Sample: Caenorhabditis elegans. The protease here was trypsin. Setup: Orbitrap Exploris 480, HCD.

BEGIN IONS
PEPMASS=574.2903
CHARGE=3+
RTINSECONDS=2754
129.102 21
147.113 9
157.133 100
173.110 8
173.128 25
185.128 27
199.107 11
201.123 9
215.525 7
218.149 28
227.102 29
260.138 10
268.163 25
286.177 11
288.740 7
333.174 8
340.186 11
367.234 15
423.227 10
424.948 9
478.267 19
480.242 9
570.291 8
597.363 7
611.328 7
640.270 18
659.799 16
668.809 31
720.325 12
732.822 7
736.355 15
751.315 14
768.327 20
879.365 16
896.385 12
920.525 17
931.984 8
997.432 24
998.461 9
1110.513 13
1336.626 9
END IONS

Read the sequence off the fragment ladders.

The precursor ion at m/z 574.2903 carries charge 3+, so its neutral mass is 1719.849 Da.

y series, read from the C-terminus, starting from water plus a proton (19.018):
y1 147.113: +128.095 = K
y2 218.149: +71.036 = A
y3 333.174: +115.025 = D
y4 480.242: +147.068 = F
y5 640.270: +160.028 = C(+57.02)
y6 768.327: +128.057 = Q
y7 896.385: +128.058 = Q
y8 997.432: +101.047 = T
y9 1110.513: +113.081 = L/I
y11 1336.626: +226.113 = a gap that may be E + P (this step gives no order)
Between the last y ion and the whole peptide (MH+): 384.23 = a gap, left open

Reading the b ions from the N-terminus, with a proton (1.007) as the start:
b2 185.128: +184.121 = a gap that may be A + L/I (this step gives no order)
b3 286.177: +101.049 = T
b 611.328: +325.151 = a gap, left open

Given the precursor mass, the b ion at 286.177 and the y ion at 1336.626 break bonds that are 99.06 apart: V

These steps get as far as [184.121 Da]TV[226.113 Da]LTQQC(cam)FDAK, leaving the gaps open. L = Leu or Ile.

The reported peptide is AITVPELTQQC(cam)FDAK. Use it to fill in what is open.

AI weighs 184.121, for the gap of 184.121.
PE weighs 226.095, for the gap of 226.113.
Peptide mass: 1719.850 Da (calculated).

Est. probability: 99%
Fragment annotation:
| m/z | ion |
|---|---|
| 129.102 | y1-H2O |
| 147.113 | y1 |
| 157.133 | a2 |
| 185.128 | b2 |
| 199.107 | int. PE-CO |
| 201.123 | y2-NH3 |
| 218.149 | y2 |
| 227.102 | int. PE |
| 268.163 | b3-H2O |
| 286.177 | b3 |
| 333.174 | y3 |
| 340.186 | int. PEL |
| 367.234 | b4-H2O |
| 480.242 | y4 |
| 611.328 | b6 |
| 640.270 | y5 |
| 659.799 | y11-H2O^2+ |
| 668.809 | y11^2+ |
| 768.327 | y6 |
| 879.365 | y7-NH3 |
| 896.385 | y7 |
| 997.432 | y8 |
| 1110.513 | y9 |
| 1336.626 | y11 |